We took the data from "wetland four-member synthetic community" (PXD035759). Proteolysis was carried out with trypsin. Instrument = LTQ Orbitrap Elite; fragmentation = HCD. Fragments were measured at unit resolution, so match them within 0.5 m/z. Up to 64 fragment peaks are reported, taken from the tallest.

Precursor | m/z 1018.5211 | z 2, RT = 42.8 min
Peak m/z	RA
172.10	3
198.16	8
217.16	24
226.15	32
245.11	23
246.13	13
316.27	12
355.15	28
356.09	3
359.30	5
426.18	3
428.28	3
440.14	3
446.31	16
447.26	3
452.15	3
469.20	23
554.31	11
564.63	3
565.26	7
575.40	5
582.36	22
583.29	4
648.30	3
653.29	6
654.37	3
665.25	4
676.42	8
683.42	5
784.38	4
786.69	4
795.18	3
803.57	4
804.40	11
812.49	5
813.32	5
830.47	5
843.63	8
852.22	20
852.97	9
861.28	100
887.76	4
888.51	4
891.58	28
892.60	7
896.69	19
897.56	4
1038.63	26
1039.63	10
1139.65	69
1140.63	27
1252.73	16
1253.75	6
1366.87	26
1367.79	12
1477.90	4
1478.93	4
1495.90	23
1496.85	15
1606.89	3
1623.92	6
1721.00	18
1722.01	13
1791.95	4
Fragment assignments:
359.30	y3
446.31	y4
575.40	y5
676.42	y6
804.40	y7
891.58	y8
1038.63	y9
1139.65	y10
1252.73	y11
1366.87	y12
1495.90	y13
1623.92	y14
812.49	y14²⁺
1721.00	y15
861.28	y15²⁺
1791.95	y16
896.69	y16²⁺
245.11	b2
316.27	b3
784.38	b7
428.28	y4-H2O
1477.90	y13-H2O
1478.93	y13-NH3
1606.89	y14-NH3
803.57	y14-H2O²⁺
852.22	y15-H2O²⁺
653.29	b6-NH3
217.16	a2
447.26	y4 iso1
654.37	b6-NH3 iso1
892.60	y8 iso1
1039.63	y9 iso1
1140.63	y10 iso1
1253.75	y11 iso1
1367.79	y12 iso1
1496.85	y13 iso1
1722.01	y15 iso1
Rank 1: MLAPQENITFSQTESIVK
Confidence: 99%
Molecular formula: C89H146N22O30S | Intensity explained: 73% | Bond coverage: 14 of 17 | Source protein: Beta-xylanase (Ccel_2320, B8I5C0) | Observed mass: 2035.028 Da | Order taken from the database: M1-L2, I16-K18